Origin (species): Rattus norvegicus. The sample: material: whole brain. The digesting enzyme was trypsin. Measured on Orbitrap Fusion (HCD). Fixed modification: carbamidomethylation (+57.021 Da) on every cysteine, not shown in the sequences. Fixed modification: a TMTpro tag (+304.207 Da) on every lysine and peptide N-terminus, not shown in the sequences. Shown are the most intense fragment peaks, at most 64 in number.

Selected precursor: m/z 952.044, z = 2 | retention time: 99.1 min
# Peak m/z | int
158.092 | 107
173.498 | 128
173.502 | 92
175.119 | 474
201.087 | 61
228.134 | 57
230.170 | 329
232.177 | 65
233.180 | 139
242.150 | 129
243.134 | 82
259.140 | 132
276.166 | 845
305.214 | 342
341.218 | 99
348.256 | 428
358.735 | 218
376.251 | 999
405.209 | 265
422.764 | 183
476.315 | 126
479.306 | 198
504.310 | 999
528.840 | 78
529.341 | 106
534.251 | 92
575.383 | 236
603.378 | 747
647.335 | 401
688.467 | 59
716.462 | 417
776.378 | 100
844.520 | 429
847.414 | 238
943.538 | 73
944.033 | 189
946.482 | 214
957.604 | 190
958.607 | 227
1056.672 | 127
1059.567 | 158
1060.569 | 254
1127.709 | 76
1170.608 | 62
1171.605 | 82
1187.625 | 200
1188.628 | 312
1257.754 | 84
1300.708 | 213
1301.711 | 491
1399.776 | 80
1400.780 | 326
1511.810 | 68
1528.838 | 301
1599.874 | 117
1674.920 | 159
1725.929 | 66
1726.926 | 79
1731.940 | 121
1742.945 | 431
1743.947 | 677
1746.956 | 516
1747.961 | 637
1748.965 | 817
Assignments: 175.119 (y1), 276.166 (y2), 405.209 (y3), 534.251 (y4), 647.335 (y5), 776.378 (y6), 847.414 (y7), 946.482 (y8), 1059.567 (y9), 1187.625 (y10), 1300.708 (y11), 1399.776 (y12), 376.251 (b1), 504.310 (b2), 603.378 (b3), 716.462 (b4), 844.520 (b5), 957.604 (b6), 1056.672 (b7), 1127.709 (b8), 158.092 (y1-NH3), 259.140 (y2-NH3), 1170.608 (y10-NH3), 348.256 (a1), 476.315 (a2), 575.383 (a3), 688.467 (a4), 943.538 (p-NH3^2), 201.087 (internal-AE), 228.134 (internal-QV), 242.150 (internal-LQ), 243.134 (internal-EL), 341.218 (internal-QVL), 305.214 (whole tag), 958.607 (b6 M+1), 1171.605 (y10-NH3 M+1)
ID: AQVLQLVAELEETR
Confidence: 99%
Calculated monoisotopic mass: 1902.0747 Da; Matched intensity: 57%; Cleavages seen: 13 of 13; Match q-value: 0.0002; Protein match: Coiled-coil domain containing 136 (Ccdc136, D4AAR7); Location: 175-188; Protein's organism: Rattus norvegicus